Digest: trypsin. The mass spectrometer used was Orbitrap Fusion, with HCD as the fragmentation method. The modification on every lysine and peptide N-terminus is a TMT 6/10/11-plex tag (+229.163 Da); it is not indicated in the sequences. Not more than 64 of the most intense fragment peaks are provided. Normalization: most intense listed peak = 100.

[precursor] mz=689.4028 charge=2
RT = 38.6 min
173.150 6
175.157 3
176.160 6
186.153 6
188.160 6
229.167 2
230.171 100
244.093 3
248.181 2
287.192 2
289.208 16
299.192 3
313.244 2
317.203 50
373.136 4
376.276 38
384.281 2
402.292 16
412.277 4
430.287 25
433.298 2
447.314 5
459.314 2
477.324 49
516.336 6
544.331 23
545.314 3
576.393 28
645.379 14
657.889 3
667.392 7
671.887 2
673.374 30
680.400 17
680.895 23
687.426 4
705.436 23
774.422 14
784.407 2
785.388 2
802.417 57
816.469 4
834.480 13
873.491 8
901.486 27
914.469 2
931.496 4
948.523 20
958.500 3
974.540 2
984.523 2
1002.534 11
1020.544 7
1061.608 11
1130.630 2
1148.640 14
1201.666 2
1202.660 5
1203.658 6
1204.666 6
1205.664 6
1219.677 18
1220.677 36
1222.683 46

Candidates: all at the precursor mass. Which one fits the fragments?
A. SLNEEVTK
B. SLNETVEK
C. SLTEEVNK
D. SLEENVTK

Answer: A (SLNEEVTK). For the b and y ions, the match counts are 14 for A, 12 for B, 6 for C and 10 for D.

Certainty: 0.99
Peak identities: 230.171 = tag ion | 244.093 = NE internal | 289.208 = a1 | 317.203 = b1 | 373.136 = NEE internal | 376.276 = y1 | 402.292 = a2 | 412.277 = b2-18 | 430.287 = b2 | 459.314 = y2-18 | 477.324 = y2 | 516.336 = a3 | 544.331 = b3 | 576.393 = y3 | 645.379 = a4 | 673.374 = b4 | 680.400 = precursor-18^2+ | 680.895 = precursor-17^2+ | 687.426 = y4-18 | 705.436 = y4 | 774.422 = a5 | 784.407 = b5-18 | 785.388 = b5-17 | 802.417 = b5 | 816.469 = y5-18 | 834.480 = y5 | 873.491 = a6 | 901.486 = b6 | 931.496 = y6-17 | 948.523 = y6 | 974.540 = a7 | 984.523 = b7-18 | 1002.534 = b7 | 1061.608 = y7